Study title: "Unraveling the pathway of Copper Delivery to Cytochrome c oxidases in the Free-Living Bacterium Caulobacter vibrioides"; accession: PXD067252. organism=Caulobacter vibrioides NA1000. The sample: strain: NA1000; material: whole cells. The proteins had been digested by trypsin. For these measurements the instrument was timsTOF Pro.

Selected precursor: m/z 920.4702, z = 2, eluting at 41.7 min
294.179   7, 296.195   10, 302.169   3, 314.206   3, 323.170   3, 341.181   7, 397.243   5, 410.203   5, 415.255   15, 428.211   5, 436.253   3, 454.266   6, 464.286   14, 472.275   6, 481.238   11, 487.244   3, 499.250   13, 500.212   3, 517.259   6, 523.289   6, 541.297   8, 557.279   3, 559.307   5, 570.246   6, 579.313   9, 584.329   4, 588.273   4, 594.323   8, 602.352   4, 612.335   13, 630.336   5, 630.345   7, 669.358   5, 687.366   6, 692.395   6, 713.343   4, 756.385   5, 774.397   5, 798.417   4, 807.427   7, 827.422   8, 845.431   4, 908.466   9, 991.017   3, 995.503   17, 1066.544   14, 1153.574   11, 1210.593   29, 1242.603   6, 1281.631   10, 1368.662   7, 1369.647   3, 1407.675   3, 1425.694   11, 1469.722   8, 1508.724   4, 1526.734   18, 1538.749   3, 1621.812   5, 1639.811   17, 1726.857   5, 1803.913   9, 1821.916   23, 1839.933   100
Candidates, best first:
  ISLTGSAGSASTDLDGLFK | fairly confident, 95%
Mods: none | Molecular formula: C79H130N20O30 | Calculated mass: 1838.9262 Da | Mass error: -0.2 ppm | Explained intensity: 73% | Bond coverage: 16 of 18
Peak identities:
y2: 294.179
y4: 464.286
y5: 579.313
y6: 692.395
y7: 807.427
y8: 908.466
y9: 995.503
y10: 1066.544
y11: 1153.574
y12: 1210.593
y13: 1281.631
y14: 1368.662
y15: 1425.694
y15++: 713.343
y16: 1526.734
y17: 1639.811
y18: 1726.857
b3: 314.206
b4: 415.255
b5: 472.275
b6: 559.307
b7: 630.345
b8: 687.366
b9: 774.397
b10: 845.431
y15-H2O: 1407.675
y16-H2O: 1508.724
y17-H2O: 1621.812
b3-H2O: 296.195
b4-H2O: 397.243
b5-H2O: 454.266
b6-H2O: 541.297
b7-H2O: 612.335
b8-H2O: 669.358
b9-H2O: 756.385
b10-H2O: 827.422
a7: 602.352
prec: 1839.933
internal SLT: 302.169